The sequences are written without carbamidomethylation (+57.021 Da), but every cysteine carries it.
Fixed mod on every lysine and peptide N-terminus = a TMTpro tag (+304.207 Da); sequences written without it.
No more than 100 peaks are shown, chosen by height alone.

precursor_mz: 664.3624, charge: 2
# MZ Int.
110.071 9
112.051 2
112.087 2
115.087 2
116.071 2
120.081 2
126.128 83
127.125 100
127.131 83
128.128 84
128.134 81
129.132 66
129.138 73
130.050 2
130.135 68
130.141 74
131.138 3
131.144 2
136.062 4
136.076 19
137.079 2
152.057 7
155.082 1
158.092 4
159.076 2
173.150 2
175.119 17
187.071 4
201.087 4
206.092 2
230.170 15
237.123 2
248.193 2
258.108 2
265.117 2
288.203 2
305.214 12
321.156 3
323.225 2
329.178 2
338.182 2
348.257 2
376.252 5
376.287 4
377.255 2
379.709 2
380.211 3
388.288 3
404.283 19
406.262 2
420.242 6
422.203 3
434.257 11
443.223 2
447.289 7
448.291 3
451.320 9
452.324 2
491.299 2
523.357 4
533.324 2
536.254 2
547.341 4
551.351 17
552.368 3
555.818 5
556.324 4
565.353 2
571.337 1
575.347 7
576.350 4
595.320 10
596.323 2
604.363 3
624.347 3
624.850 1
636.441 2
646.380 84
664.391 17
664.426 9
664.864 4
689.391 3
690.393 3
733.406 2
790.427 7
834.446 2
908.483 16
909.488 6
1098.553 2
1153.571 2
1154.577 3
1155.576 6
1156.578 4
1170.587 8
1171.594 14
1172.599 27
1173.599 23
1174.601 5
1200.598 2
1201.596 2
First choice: DLAEGVTYR [0.99]
Modified residues: only the fixed ones; Chemical formula: C52[13C]7H95N13[15N]2O19; Calculated monoisotopic mass: 1326.7104 Da; Matched intensity: 66%; Backbone bonds with an ion: 7 of 8; Taxon: Homo sapiens; Neutral mass: 1326.710 Da; Residues whose order the peaks leave open: V6-T7
Peak assignments: tag reporter 127.125; tag reporter 128.128; tag reporter 127.131; tag reporter 126.128; tag reporter 128.134; tag reporter 130.141; tag reporter 129.138; tag reporter 130.135; tag reporter 129.132; imm Y 136.076; y1 175.119; y8 908.483; whole tag 305.214; y5 595.320; b5 790.427; y8 isotope 909.488; b1 420.242; y1-17 158.092; y2-17 321.156; b3 604.363; tag reporter 131.138; y3-17 422.203; imm Y isotope 137.079; b2 533.324; tag reporter 131.144; imm R-17 112.087; b4 733.406; y2 338.182; y5 isotope 596.323

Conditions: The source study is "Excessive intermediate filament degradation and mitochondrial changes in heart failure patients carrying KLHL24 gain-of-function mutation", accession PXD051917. Source organism: Homo sapiens. The sample was digested using trypsin. The measurements used Orbitrap Exploris 480 as the mass spectrometer and HCD for fragmentation.